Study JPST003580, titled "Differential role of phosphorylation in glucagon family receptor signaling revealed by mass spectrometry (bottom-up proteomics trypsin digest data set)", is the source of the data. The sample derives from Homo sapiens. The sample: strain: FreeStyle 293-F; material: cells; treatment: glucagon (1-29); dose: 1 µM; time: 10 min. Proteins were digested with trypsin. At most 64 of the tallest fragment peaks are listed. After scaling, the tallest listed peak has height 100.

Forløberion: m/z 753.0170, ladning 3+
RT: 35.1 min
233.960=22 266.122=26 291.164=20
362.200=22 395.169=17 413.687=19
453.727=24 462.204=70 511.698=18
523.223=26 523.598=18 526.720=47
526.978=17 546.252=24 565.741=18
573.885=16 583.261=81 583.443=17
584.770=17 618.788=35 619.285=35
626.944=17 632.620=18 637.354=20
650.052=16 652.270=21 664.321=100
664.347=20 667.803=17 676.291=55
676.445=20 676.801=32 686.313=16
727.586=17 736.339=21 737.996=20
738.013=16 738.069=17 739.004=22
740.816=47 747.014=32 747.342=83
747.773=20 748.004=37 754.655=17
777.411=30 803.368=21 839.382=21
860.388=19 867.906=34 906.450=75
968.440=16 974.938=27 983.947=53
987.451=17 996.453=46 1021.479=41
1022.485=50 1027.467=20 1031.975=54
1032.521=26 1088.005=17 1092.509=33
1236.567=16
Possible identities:
- (cam)-HAEQERDELADEITNSASGK: weak, 60%
- H(cam)AEQERDELADEITNSASGK: very weak, 30%
Source protein: Myosin-10 (MYH10, P35580); Location: 1705-1724
Annotation (first sequence):
233.960=22 [unassigned] 266.122=26 [b2] 291.164=20 [y3]
362.200=22 [y4] 395.169=17 [b3] 413.687=19 [unassigned]
453.727=24 [y9++] 462.204=70 [b7++] 511.698=18 [unassigned]
523.223=26 [b4] 523.598=18 [unassigned] 526.720=47 [b8++]
526.978=17 [unassigned] 546.252=24 [y6-NH3] 565.741=18 [unassigned]
573.885=16 [unassigned] 583.261=81 [b9++] 583.443=17 [unassigned]
584.770=17 [unassigned] 618.788=35 [b10++] 619.285=35 [b10++ 13C]
626.944=17 [unassigned] 632.620=18 [unassigned] 637.354=20 [unassigned]
650.052=16 [unassigned] 652.270=21 [b5] 664.321=100 [y7]
664.347=20 [unassigned] 667.803=17 [unassigned] 676.291=55 [b11++]
676.445=20 [unassigned] 676.801=32 [unassigned] 686.313=16 [unassigned]
727.586=17 [unassigned] 736.339=21 [unassigned] 737.996=20 [unassigned]
738.013=16 [unassigned] 738.069=17 [unassigned] 739.004=22 [unassigned]
740.816=47 [b12++] 747.014=32 [p-H2O+++] 747.342=83 [p-NH3+++]
747.773=20 [unassigned] 748.004=37 [unassigned] 754.655=17 [unassigned]
777.411=30 [y8] 803.368=21 [unassigned] 839.382=21 [b14-NH3++]
860.388=19 [unassigned] 867.906=34 [y16++] 906.450=75 [y9]
968.440=16 [unassigned] 974.938=27 [b17-H2O++] 983.947=53 [b17++]
987.451=17 [y18-H2O++] 996.453=46 [y18++] 1021.479=41 [y10]
1022.485=50 [y10 13C] 1027.467=20 [b18++] 1031.975=54 [y19++]
1032.521=26 [unassigned] 1088.005=17 [unassigned] 1092.509=33 [y11]
1236.567=16 [b10]